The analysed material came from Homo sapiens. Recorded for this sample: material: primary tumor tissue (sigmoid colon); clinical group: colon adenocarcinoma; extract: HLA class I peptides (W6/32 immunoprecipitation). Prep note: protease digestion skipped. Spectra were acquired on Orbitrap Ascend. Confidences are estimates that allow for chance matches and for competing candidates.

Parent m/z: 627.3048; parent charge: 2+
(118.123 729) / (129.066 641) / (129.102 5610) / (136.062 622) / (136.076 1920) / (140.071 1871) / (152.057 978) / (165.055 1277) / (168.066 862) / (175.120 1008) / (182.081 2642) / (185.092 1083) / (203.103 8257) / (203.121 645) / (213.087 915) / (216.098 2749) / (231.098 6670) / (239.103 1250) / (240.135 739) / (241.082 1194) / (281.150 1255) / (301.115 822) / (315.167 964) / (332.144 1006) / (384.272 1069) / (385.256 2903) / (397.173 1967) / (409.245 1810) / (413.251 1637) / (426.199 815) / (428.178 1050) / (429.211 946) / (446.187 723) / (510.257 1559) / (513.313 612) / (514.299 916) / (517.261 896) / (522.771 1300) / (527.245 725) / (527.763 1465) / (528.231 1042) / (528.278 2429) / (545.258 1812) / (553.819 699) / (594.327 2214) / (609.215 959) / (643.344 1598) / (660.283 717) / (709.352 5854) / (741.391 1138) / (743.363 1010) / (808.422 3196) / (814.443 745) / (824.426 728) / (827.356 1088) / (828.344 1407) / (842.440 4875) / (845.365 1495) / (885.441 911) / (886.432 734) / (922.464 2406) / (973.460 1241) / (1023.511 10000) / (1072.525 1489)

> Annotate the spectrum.
m/z 182.081: y1 +Y
m/z 281.150: y2 +V
m/z 409.245: y3 +K
m/z 594.327: y5 +GQ
m/z 709.352: y6 +D
m/z 808.422: y7 +V
m/z 922.464: y8 +N
m/z 1023.511: y9 +T
m/z 231.098: b2 +TE
m/z 332.144: b3 +T
m/z 446.187: b4 +N
m/z 545.258: b5 +V
m/z 660.283: b6 +D
m/z 845.365: b8 +GQ
m/z 973.460: b9 +K
m/z 1072.525: b10 +V
m/z 213.087: b2-H2O
m/z 428.178: b4-H2O
m/z 527.245: b5-H2O
m/z 528.231: b5-NH3
m/z 827.356: b8-H2O
m/z 828.344: b8-NH3
m/z 527.763: b10-H2O++
m/z 203.103: a2
m/z 517.261: a5
m/z 216.098: int. TN
m/z 301.115: int. DGQ
m/z 315.167: int. TNV
m/z 413.251: int. GQKV
m/z 429.211: int. DGQK
m/z 136.076: Y immonium

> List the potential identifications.
TETNVDGQKVY
ID confidence: near certain

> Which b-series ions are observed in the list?
b2, b3, b4, b5, b6, b8, b9 and b10.

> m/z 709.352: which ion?
m/z 709.352 corresponds to y6, i.e. the last 6 residues (DGQKVY), charge 1+.

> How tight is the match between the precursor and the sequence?
The m/z should be 627.3040 in theory, so the error is +1.2 ppm.

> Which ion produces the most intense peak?
m/z 1023.511 = y9; the last 9 residues (TNVDGQKVY), charge 1+.